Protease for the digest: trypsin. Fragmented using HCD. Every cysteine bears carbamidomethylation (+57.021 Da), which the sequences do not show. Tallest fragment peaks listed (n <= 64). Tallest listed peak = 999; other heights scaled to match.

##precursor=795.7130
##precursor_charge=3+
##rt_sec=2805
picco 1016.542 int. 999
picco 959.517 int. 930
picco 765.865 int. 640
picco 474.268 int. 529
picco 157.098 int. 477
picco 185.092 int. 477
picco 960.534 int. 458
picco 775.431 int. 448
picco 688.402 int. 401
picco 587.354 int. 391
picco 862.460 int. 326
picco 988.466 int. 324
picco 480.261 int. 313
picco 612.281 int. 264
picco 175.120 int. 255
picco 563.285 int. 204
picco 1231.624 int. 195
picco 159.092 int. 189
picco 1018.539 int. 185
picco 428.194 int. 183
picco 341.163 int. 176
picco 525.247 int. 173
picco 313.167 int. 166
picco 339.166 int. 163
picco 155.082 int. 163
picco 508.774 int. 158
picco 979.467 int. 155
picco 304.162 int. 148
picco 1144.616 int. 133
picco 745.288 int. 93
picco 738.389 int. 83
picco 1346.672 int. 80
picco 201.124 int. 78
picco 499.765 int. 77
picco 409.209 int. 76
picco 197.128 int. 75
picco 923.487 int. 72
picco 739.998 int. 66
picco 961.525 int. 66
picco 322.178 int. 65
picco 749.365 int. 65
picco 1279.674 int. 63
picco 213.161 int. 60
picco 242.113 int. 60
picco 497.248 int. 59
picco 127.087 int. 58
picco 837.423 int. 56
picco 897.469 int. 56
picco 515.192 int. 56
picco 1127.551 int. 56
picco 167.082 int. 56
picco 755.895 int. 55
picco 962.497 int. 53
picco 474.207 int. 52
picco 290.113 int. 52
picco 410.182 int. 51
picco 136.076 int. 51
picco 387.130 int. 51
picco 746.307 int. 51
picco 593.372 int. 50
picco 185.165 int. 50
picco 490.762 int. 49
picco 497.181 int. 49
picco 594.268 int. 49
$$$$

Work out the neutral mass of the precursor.
2384.117 Da, the result of (m/z minus 1.00728) times 3.

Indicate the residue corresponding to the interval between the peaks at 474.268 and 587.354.
Spacing 113.086 -> leucine or isoleucine (L/I), residue mass 113.084.

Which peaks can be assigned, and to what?
- 175.120: y1 +R
- 304.162: y2 +E
- 474.268: y4 +GL
- 587.354: y5 +L
- 688.402: y6 +T
- 775.431: y7 +S
- 862.460: y8 +S
- 959.517: y9 +P
- 480.261: y9^2
- 1016.542: y10 +G
- 508.774: y10^2
- 1231.624: y12 +SQ
- 1346.672: y13 +D
- 499.765: y10-H2O^2
- 322.178: b3-NH3
- 409.209: b4-NH3
- 563.285: b6-NH3
- 749.365: b7-NH3
- 127.087: int PG-CO
- 155.082: int PG
- 157.098: int PS-CO
- 167.082: int PS-H2O
- 185.092: int PS
- 242.113: int SPG
- 339.166: int PSPG
- 341.163: int PGW
- 428.194: int SPGW
- 525.247: int PSPGW
- 612.281: int PSPGWS
- 159.092: immonium W

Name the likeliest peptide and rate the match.
  QLPSPGWSWDSQGPSSTLGLER: fairly high

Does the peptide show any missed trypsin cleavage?
Count: 0.

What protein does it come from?
Pseudouridylate synthase TRUB2, mitochondrial (TRUB2, O95900), residues 306 to 327.

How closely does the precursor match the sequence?
m/z (calc) = 795.7205; error = -9.4 ppm.

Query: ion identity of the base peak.
Ion: y10. m/z: 1016.542. Corresponds to the last 10 residues (GPSSTLGLER), charge 1+.